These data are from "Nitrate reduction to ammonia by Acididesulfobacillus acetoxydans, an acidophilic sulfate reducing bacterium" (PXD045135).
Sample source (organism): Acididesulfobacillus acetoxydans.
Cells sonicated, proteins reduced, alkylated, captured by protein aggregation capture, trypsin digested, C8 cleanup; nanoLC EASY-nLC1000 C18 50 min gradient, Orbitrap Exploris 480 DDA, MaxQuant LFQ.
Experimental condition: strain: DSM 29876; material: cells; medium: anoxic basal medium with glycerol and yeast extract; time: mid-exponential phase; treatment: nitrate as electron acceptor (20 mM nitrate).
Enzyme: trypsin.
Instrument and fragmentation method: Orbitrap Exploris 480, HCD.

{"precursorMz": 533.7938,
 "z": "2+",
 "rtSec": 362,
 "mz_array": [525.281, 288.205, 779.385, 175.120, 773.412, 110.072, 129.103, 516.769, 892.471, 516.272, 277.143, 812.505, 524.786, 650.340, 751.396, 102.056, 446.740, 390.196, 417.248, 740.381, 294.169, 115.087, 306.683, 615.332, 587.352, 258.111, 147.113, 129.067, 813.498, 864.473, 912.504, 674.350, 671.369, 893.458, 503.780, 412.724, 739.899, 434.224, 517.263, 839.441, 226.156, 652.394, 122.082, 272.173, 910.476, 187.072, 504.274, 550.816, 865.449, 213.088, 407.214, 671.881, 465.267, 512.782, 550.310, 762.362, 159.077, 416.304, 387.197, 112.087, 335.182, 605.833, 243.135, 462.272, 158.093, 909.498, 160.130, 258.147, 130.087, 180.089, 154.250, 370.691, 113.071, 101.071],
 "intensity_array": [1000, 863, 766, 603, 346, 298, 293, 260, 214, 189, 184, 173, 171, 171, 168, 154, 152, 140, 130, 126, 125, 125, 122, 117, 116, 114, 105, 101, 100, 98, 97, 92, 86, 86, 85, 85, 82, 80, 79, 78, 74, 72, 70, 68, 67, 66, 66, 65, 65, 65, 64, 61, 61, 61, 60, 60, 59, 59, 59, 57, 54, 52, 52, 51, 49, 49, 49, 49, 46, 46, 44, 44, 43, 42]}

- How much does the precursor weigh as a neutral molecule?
  M = (m/z − 1.00728) × 2 = 1065.573 Da.

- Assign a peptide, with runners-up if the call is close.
  HRVQEELR
Posterior probability: 99%

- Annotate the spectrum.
  y1 175.120
y2 288.205
y3 417.248
y5 674.350
y6 773.412
y7(2+) 465.267
b2 294.169
b5 650.340
b6 779.385
b6(2+) 390.196
b7 892.471
b7(2+) 446.740
y1-NH3 158.093
y7-NH3 912.504
b2-NH3 277.143
b4-NH3 504.274
b6-NH3 762.362
a7 864.473
parent-H2O(2+) 524.786
parent-NH3(2+) 525.281
EL internal 243.135
QE internal 258.111
imm. Q 101.071
imm. E 102.056
imm. H 110.072
imm. R-NH3 112.087

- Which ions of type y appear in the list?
  y1, y2, y3, y5, y6 and y7.

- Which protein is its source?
  Chaperone protein ClpB (clpB, A0A8S0WGE1), residues 743 to 750.

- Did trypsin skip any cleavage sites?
  1 skipped, after R2.